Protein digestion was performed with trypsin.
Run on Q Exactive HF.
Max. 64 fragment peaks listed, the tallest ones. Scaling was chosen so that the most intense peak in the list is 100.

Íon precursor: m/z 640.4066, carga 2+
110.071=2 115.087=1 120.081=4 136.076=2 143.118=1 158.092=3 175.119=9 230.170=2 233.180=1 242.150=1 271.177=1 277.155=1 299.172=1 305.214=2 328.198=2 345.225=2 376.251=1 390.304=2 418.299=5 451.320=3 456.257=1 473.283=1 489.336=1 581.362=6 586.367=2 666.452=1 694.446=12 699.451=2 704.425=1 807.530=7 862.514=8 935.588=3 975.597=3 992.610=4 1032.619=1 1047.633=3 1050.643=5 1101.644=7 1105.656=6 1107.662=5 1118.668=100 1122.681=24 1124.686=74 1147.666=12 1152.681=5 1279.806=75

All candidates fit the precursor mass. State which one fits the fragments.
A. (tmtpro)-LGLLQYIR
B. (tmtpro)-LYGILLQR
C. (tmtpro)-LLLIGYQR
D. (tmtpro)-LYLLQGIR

It is D, (tmtpro)-LYLLQGIR.

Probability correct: 99%
Peaks accounted for:
* 1279.806 = parent
* 694.446 = b3
* 175.119 = y1
* 862.514 = y7
* 807.530 = b4
* 581.362 = b2
* 418.299 = b1
* 992.610 = b6
* 158.092 = y1-NH3
* 935.588 = b5
* 305.214 = cleaved tag
* 699.451 = y6
* 136.076 = Imm-Y
* 390.304 = a1
* 328.198 = y3-NH3
* 586.367 = y5
* 345.225 = y3
* 473.283 = y4
* 456.257 = y4-NH3
* 666.452 = a3
* 271.177 = y2-NH3